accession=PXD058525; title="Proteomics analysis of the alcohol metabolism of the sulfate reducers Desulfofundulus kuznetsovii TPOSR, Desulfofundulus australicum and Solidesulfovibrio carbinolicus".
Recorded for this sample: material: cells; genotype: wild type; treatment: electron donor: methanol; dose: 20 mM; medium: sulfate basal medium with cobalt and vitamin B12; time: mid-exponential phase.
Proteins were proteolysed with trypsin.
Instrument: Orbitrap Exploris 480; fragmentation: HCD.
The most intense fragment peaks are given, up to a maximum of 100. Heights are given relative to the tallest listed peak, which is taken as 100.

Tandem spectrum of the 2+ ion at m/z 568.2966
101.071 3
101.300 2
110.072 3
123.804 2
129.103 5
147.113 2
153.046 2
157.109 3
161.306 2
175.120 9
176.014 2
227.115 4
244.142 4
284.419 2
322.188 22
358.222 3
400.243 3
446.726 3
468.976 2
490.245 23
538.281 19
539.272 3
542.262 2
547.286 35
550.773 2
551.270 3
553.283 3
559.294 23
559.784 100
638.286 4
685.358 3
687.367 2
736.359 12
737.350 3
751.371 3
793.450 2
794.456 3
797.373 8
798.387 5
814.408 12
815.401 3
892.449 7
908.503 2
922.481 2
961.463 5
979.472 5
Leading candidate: SRRPMGEFR
P(correct): 0.98
Mods: none | Theoretical neutral mass: 1134.5716 Da | Source protein: Pyridine nucleotide-disulfide oxidoreductase (C3Y92_19830, A0A4P6HQF6) | Residues: 258-266 | Observed mass: 1134.579 Da | Order not fixed by the main ion series: S1-R2, P4-G6
Ions assigned: 157.109 y1-H2O, 175.120 y1, 227.115 b2-NH3, 244.142 b2, 322.188 y2, 400.243 b3, 446.726 y7++, 490.245 y4-H2O, 559.294 precursor-H2O++, 559.784 precursor-NH3++, 685.358 b6, 736.359 y6, 797.373 b7-NH3, 814.408 b7, 892.449 y7, 961.463 b8